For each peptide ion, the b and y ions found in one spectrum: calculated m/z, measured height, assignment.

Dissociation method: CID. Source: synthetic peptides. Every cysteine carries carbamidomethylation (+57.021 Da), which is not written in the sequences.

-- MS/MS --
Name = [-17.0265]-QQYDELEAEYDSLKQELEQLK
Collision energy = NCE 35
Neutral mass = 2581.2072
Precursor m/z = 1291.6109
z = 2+
       No.    Ion m/z norm. int. assignment
         1    388.255       3.00         y3
         2    403.161       9.00         b3
         3    517.298      11.00         y4
         4    518.188      29.00         b4
         5    608.351       7.00      y10^2
         6    630.382      17.00         y5
         7    647.231      70.02         b5
         8    665.864       3.00      y11^2
         9    747.396       4.00      y12^2
        10    759.425      18.99         y6
        11    760.315      50.98         b6
        12    811.917       5.00      y13^2
        13    847.436      18.01      y14^2
        14    848.373       8.00      b14^2
        15    887.483      27.00         y7
        16    889.357      48.00         b7
        17    911.957      13.00      y15^2
        18    912.402       7.00      b15^2
        19    960.395      41.99         b8
        20    968.499      25.00      y16^2
        21    976.923       7.00      b16^2
        22   1015.578      62.01         y8
        23   1033.020      49.00      y17^2
        24   1033.465      21.00      b17^2
        25   1089.437      33.01         b9
        26   1090.534      23.00      y18^2
        27   1097.987       7.00      b18^2
        28   1128.662      26.00         y9
        29   1162.016       9.00      b19^2
        30   1172.066      21.00      y19^2
        31   1215.694     100.00        y10
        32   1218.558      32.01      b20^2
        33   1236.095      23.00      y20^2
        34   1252.500      34.01        b10
        35   1330.721      52.98        y11
        36   1367.527       4.00        b11
        37   1454.559       8.00        b12
        38   1493.785      62.01        y12
        39   1567.643       9.00        b13
        40   1622.827      45.00        y13
        41   1693.864      54.00        y14
        42   1695.738       8.00        b14
        43   1822.907      20.00        y15
        44   1823.797      18.99        b15
        45   1935.991       7.00        y16
        46   1952.840      14.00        b16

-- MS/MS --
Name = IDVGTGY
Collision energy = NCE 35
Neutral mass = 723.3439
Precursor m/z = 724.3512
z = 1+
       No.    Ion m/z norm. int. assignment
         1    229.118       2.00         b2
         2    239.103       7.00         y2
         3    328.187       4.00         b3
         4    340.150      16.00         y3
         5    385.208       9.00         b4
         6    397.172      29.00         y4
         7    486.256      62.99         b5
         8    496.240     100.00         y5
         9    543.277      85.01         b6
        10    611.267      10.00         y6

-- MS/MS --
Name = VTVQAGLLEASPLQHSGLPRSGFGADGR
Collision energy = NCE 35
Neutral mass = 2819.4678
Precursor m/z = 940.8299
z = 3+
       No.    Ion m/z norm. int. assignment
         1    311.651       2.00       y6^2
         2    499.287       2.00         b5
         3    510.254       6.00      y10^2
         4    556.309       2.00         b6
         5    595.307       4.00      y12^2
         6    638.823       5.00      y13^2
         7    669.393       6.00         b7
         8    707.353      12.00      y14^2
         9    766.348       2.00         y8
        10    771.382       4.00      y15^2
        11    782.477       5.00         b8
        12    827.924       2.00      y16^2
        13    844.952       2.00      b17^2
        14    876.450      58.98      y17^2
        15    901.494       5.00      b18^2
        16    911.520      10.00         b9
        17    919.966      74.02      y18^2
        18    922.449       7.00         y9
        19    955.485      48.00      y19^2
        20    982.557       4.00        b10
        21   1020.006      96.00      y20^2
        22   1069.589       3.00        b11
        23   1076.548      93.02      y21^2
        24   1100.098       1.00      b22^2
        25   1133.090      22.00      y22^2
        26   1161.601     100.00      y23^2
        27   1197.120      56.01      y24^2
        28   1261.149      17.00      y25^2
        29   1295.175      45.00      b26^2
        30   1310.683       9.00      y26^2
        31   1361.207       2.00      y27^2
        32   1544.843       1.00        b15
        33   1801.981       2.00        b18

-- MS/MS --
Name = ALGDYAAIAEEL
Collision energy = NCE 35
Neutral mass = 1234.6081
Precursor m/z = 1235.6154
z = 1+
       No.    Ion m/z norm. int. assignment
         1    574.308       3.00         y5
         2    591.277       7.00         b6
         3    645.345       4.00         y6
         4    662.314      29.00         b7
         5    716.383       3.00         y7
         6    775.398      60.99         b8
         7    846.436      35.01         b9
         8    879.446       1.00         y8
         9    975.478      41.99        b10
        10   1051.494       3.00        y10
        11   1104.521     100.00        b11

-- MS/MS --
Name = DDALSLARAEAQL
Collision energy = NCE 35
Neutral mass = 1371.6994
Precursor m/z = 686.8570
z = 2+
       No.    Ion m/z norm. int. assignment
         1    231.061       2.00         b2
         2    260.160       6.00         y2
         3    302.098       9.00         b3
         4    331.198      14.00         y3
         5    415.182       9.00         b4
         6    457.241       5.00       b9^2
         7    460.240       6.00         y4
         8    479.769       1.00       y9^2
         9    502.214       9.00         b5
        10    521.762       7.00      b10^2
        11    531.277       7.00         y5
        12    536.311       3.00      y10^2
        13    557.280      28.00      b11^2
        14    571.830       8.00      y11^2
        15    615.298       7.00         b6
        16    621.310     100.00      b12^2
        17    629.344       5.00      y12^2
        18    758.416      18.01         y7
        19    842.437      18.01         b8
        20    871.500      11.00         y8
        21    913.474      15.00         b9
        22    958.532      17.00         y9
        23   1042.516      73.00        b10
        24   1071.616       2.00        y10
        25   1113.553      33.01        b11
        26   1241.612       3.00        b12

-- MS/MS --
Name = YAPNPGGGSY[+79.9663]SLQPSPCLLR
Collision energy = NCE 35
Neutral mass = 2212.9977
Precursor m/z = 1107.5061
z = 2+
       No.    Ion m/z norm. int. assignment
         1    658.370       7.00         y5
         2    745.403       2.00         y6
         3    801.353       1.00         b9
         4    842.455      47.00         y7
         5    884.908      33.01      y16^2
         6    941.930       2.00      y17^2
         7    970.514      10.00         y8
         8    990.456     100.00      y18^2
         9   1025.974       6.00      y19^2
        10   1044.382       3.00        b10
        11   1083.598       3.00         y9
        12   1170.630       3.00        y10
        13   1244.498       5.00        b12
        14   1372.557      20.00        b13
        15   1413.660       2.00        y11
        16   1500.692       2.00        y12
        17   1556.642       2.00        b15
        18   1557.713       3.00        y13
        19   1614.735       3.00        y14
        20   1671.756       1.00        y15
        21   1768.809       9.00        y16